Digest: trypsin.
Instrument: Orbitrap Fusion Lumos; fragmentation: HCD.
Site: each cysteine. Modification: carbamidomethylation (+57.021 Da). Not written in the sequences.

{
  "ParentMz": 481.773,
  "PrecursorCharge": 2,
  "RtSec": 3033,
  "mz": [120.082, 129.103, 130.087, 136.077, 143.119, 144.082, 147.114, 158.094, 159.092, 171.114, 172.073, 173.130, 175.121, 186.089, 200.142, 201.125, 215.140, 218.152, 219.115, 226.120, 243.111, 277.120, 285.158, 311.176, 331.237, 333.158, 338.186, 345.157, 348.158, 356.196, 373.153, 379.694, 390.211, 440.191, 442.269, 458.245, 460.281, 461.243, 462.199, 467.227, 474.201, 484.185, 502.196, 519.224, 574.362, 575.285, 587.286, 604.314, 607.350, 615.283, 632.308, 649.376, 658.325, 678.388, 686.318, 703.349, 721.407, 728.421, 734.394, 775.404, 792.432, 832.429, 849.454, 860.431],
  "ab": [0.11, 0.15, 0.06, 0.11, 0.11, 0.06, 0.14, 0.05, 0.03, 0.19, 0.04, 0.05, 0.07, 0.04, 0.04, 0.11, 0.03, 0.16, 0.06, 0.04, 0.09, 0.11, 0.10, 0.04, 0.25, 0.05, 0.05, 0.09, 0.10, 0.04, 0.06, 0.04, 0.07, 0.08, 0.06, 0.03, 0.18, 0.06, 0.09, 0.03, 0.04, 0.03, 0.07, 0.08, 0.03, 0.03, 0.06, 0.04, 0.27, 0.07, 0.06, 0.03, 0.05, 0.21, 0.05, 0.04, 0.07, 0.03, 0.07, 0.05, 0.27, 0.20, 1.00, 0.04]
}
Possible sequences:
* IGNAFELAK (confidence 99%)
Elemental formula: C44H71N11O13 | Intensity explained: 75%
Peak assignments:
  849.45 y8
  607.35 y5
  792.43 y7
  331.24 y3
  678.39 y6
  832.43 y8-NH3
  171.11 b2
  460.28 y4
  218.15 y2
  129.10 y1-H2O
  147.11 y1
  143.12 a2
  120.08 immonium F
  277.12 int FE
  201.13 y2-NH3
  285.16 b3
  348.16 int AFE
  243.11 int GNA
  462.20 int NAFE
  615.28 b6-NH3
  130.09 y1-NH3
  442.27 y4-H2O
  461.24 int AFEL
  632.31 b6
  219.12 int AF
  333.16 int NAF
  338.19 b4-H2O
  158.09 int NA-CO
  775.40 y7-NH3
  172.07 int GN
  200.14 y2-H2O
  186.09 int NA
  356.20 b4
  604.31 a6